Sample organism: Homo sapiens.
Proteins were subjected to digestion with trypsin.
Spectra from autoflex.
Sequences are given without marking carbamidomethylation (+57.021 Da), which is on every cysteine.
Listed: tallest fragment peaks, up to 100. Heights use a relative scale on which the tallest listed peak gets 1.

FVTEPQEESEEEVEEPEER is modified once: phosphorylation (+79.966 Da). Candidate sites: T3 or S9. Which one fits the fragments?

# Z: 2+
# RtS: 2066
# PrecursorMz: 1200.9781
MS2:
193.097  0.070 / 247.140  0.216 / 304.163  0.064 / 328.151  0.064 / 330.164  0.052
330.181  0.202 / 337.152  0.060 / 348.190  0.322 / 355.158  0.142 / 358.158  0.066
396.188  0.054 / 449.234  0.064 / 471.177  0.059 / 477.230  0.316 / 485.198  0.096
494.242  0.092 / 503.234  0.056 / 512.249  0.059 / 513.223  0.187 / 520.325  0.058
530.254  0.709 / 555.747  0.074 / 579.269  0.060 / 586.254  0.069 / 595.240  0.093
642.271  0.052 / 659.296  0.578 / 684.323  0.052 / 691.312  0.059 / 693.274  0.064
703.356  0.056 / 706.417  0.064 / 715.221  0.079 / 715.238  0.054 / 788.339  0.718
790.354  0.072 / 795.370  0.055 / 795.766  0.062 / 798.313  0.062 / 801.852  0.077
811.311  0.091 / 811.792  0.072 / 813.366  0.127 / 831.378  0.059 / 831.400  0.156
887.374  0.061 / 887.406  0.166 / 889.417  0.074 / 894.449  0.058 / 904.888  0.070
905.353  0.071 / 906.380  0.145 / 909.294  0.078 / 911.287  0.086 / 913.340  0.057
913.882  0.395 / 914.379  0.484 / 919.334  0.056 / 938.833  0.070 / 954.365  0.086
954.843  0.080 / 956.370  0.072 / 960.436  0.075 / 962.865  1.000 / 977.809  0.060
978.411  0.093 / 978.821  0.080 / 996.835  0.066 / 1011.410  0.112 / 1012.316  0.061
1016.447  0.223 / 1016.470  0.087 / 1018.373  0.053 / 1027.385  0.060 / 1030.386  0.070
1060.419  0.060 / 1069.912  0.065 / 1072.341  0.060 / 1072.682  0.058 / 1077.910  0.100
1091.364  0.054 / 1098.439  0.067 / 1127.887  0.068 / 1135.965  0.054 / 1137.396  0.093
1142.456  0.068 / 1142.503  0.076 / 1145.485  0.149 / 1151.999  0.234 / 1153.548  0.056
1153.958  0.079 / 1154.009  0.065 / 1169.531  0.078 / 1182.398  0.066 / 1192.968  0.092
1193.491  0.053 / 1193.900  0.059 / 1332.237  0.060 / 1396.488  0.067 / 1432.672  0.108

The observation of b3 at 348.190, b4 at 477.230 and y15(2+) at 962.865 is consistent with S9 and inconsistent with T3. The position is S9, as in FVTEPQEES[Phospho]EEEVEEPEER.

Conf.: secure
Assignments:
  247.14 b2
  304.16 y2
  330.16 int. VTE
  330.18 b3-H2O
  348.19 b3
  355.16 int. EPQ
  358.16 int. EEV
  449.23 a4
  477.23 b4
  512.25 y4-H2O
  513.22 y4-NH3
  530.25 y4
  642.27 y5-NH3
  659.30 y5
  788.34 y6
  813.37 b7-H2O
  831.38 b7
  887.41 y7
  913.88 y15-H3PO4(2+)
  914.38 y15-H3PO4(2+)+i
  962.87 y15(2+)
  1016.45 y8
  1018.37 y16-H2O(2+)
  1027.39 y16(2+)
  1077.91 y17(2+)
  1145.49 y9
  1152.00 precursor-H3PO4(2+)